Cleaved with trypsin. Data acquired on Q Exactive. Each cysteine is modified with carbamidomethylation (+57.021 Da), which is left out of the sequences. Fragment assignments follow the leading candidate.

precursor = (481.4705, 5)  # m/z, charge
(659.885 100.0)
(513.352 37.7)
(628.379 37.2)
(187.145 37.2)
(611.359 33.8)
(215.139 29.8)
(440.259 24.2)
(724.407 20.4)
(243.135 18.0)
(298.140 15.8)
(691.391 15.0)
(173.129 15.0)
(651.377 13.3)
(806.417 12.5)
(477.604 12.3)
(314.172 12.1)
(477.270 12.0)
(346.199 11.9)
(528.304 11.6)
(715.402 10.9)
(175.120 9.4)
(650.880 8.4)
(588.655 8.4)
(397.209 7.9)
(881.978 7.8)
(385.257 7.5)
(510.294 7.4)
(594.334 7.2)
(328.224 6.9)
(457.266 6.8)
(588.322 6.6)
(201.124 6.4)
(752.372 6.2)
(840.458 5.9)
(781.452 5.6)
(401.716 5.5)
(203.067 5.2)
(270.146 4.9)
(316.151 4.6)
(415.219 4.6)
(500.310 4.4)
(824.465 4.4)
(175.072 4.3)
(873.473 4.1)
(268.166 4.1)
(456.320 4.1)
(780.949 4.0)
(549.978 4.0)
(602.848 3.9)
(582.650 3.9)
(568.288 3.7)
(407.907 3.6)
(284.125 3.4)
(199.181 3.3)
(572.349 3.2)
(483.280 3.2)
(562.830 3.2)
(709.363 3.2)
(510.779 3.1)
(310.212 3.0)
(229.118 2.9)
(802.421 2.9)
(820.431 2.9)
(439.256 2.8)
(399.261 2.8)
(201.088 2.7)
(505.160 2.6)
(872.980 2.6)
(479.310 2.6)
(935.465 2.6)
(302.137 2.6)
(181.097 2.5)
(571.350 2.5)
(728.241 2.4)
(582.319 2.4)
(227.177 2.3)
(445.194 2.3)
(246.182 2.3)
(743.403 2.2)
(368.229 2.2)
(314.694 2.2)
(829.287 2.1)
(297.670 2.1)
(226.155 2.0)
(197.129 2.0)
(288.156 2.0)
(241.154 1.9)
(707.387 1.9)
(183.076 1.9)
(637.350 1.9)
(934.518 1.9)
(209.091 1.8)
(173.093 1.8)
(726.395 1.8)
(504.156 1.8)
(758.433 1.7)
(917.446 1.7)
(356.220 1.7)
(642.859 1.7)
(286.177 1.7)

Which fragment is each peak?
175.120  y1 +R
385.257  y3 +PL
513.352  y4 +K
628.379  y5 +D
314.694  y5(2+)
743.403  y6 +N[+0.9840]
840.458  y7 +P
562.830  y9(2+) +KR
611.359  y10(2+) +P
407.907  y10(3+)
659.885  y11(2+) +P
440.259  y11(3+)
724.407  y12(2+) +E
780.949  y13(2+) +I
824.465  y14(2+) +S
549.978  y14(3+)
881.978  y15(2+) +D
588.322  y15(3+)
215.139  b2 +TL
328.224  b3 +L
457.266  b4 +E
528.304  b5 +A
368.229  y3-NH3
602.848  y10-NH3(2+)
650.880  y11-H2O(2+)
651.377  y11-NH3(2+)
715.402  y12-H2O(2+)
872.980  y15-H2O(2+)
873.473  y15-NH3(2+)
197.129  b2-H2O
310.212  b3-H2O
439.256  b4-H2O
510.294  b5-H2O
187.145  a2
500.310  a5
173.093  EA-CO internal
173.129  SI-CO internal
175.072  DS-CO internal
183.076  EA-H2O internal
199.181  LL-CO internal
201.088  EA internal
201.124  SI internal
203.067  DS internal
226.155  PK internal
227.177  LL internal
229.118  ID internal
243.135  LE internal
298.140  IDS-H2O internal
314.172  LEA internal
316.151  IDS internal
356.220  LLE internal
445.194  DSIE internal
479.310  PPKR internal
594.334  PKRPN[+0.9840] internal
691.391  PPKRPN[+0.9840] internal
709.363  PKRPN[+0.9840]D internal
588.655  y15(3+) iso1
781.452  y13(2+) iso1

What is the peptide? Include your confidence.
TLLEAIDSIEPPKRPN[+0.9840]DKPLR (99%)

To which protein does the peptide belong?
Elongation factor 1-alpha (TEF1, A0A2H3GTB6, Gibberella zeae), residues 226 to 246 (other genes whose proteins hold it: 2).